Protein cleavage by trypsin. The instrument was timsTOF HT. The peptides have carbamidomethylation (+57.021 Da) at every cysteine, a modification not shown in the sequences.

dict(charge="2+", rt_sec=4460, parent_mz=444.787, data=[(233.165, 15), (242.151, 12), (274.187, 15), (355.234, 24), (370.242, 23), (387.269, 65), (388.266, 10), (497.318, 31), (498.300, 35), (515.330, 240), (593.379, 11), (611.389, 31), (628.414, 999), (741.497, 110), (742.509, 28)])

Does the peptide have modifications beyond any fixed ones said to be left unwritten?
Modifications to report: none.

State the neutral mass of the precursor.
Multiplying (m/z − 1.00728) by 2 gives a neutral mass of 887.559 Da.

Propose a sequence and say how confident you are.
FILQLVR
Probability: 0.99

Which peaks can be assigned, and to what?
233.165 a2 | 242.151 int(LQ) | 274.187 y2 | 355.234 int(ILQ) | 370.242 y3-NH3 | 387.269 y3 | 497.318 y4-H2O | 498.300 y4-NH3 | 515.330 y4 | 611.389 y5-NH3 | 628.414 y5 | 741.497 y6